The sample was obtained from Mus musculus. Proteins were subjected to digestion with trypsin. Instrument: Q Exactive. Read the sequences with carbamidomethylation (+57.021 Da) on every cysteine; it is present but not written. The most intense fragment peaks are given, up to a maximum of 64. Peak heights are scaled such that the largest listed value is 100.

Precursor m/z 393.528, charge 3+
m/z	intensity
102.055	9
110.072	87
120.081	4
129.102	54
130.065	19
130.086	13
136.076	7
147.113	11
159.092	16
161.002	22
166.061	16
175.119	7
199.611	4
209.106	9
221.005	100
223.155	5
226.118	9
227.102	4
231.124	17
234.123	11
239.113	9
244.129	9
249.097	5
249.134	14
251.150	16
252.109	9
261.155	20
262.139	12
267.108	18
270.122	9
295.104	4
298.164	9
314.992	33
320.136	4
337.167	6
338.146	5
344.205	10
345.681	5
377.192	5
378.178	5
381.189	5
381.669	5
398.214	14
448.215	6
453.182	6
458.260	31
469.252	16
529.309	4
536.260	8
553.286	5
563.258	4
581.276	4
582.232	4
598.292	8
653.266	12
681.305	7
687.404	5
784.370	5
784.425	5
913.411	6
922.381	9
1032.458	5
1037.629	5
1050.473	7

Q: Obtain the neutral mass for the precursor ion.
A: The value is 1177.562 Da, the product of (m/z − 1.00728) and 3.

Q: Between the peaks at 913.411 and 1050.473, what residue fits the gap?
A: The step is 137.062; histidine (H) has residue mass 137.059 and matches it.

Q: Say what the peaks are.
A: y1 = 147.113; y2 = 261.155; y3 = 398.214; y3²⁺ = 199.611; y4 = 469.252; y5 = 598.292; y6 = 784.370; y7 = 913.411; y8 = 1050.473; b4 = 581.276; b8 = 1032.458; y1-H2O = 129.102; y1-NH3 = 130.086; y2-NH3 = 244.129; y3-NH3 = 381.189; b2-NH3 = 249.134; b3-H2O = 377.192; b3-NH3 = 378.178; a4 = 553.286; int(EAH-H2O) = 320.136; int(EAH) = 338.146; int(HEWE) = 582.232; imm(E) = 102.055; imm(H) = 110.072; imm(W) = 159.092

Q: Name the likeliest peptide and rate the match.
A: KHEWEAHNK
Estimated confidence: very strong, 99%

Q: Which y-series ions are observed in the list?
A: y1, y2, y3, y4, y5, y6, y7 and y8.